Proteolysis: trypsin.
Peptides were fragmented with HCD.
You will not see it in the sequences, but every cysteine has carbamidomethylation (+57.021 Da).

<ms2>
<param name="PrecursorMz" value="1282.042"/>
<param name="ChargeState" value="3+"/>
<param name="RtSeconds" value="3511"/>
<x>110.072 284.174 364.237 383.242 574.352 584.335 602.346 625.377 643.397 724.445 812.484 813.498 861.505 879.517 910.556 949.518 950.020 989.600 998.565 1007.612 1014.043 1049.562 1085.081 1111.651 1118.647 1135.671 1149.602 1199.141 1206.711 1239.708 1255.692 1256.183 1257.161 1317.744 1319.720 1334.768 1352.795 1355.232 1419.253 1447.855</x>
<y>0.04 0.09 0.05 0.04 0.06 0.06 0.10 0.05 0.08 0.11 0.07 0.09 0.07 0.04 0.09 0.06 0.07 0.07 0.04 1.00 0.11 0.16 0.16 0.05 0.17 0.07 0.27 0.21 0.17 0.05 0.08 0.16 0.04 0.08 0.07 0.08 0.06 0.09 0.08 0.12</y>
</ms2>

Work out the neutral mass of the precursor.
That works out to 3843.104 Da: (m/z − 1.00728) × 3.

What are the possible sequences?
LLHTHPIWLQLSLSEEEAAEVLQAQPPGIFLVHK (0.99)

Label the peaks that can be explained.
110.072  immonium H
284.174  y2
364.237  b3
383.242  y3
574.352  a5
584.335  b5-H2O
602.346  b5
625.377  int. PPGIFL
643.397  y5
812.484  b7
813.498  y7
910.556  y8
949.518  b16++
950.020  b16++ M+1
998.565  b8
1007.612  y9
1014.043  b17++
1049.562  b18++
1085.081  b19++
1111.651  b9
1118.647  y10-NH3
1135.671  y10
1149.602  b20++
1199.141  b21++
1206.711  y11
1239.708  b10
1317.744  y12-NH3
1319.720  b23++
1334.768  y12
1352.795  b11
1355.232  b24++
1419.253  b25++
1447.855  y13